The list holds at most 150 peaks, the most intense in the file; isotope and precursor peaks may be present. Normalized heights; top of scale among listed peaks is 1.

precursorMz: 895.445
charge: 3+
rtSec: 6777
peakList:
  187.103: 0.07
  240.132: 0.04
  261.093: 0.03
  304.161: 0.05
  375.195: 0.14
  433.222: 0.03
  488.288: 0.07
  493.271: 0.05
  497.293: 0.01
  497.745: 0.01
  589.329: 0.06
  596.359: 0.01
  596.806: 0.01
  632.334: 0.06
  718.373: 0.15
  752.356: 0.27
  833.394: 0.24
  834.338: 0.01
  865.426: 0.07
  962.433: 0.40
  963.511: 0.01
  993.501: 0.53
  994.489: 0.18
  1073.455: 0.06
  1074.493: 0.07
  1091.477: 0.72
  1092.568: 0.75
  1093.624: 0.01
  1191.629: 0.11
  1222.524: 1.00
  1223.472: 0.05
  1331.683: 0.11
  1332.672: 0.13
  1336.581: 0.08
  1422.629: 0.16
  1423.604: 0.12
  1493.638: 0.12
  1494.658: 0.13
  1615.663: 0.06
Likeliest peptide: NPPALSDGLQVVASLMEEDETLAER
Assignment confidence: secure, 99%
Formula: C113H186N30O43S
Calculated mass: 2683.3011 Da
Bonds covered: 16 of 24
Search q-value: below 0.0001
Measured neutral mass: 2683.313 Da
Order not fixed by the main ion series: N1-L5, S6-G8, S14-L15, E24-R25
Fragment matches: 304.161 y2 | 375.195 y3 | 488.288 y4 | 589.329 y5 | 718.373 y6 | 833.394 y7 | 962.433 y8 | 1091.477 y9 | 1222.524 y10 | 1422.629 y12 | 493.271 b5 | 752.356 b8 | 865.426 b9 | 993.501 b10 | 1092.568 b11 | 1191.629 b12 | 1073.455 y9-H2O | 1331.683 b14-H2O | 1332.672 b14-NH3

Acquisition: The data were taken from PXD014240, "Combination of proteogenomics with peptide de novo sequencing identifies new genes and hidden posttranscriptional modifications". Sample organism: Sordaria macrospora. Conditions of this sample: strain: R19027 (wild type); genotype: wild type; genome: PRJNA391581; material: mycelium; time: 7 days; medium: BMM liquid medium; method: trypsin digestion, pH 8. Digestion enzyme: trypsin.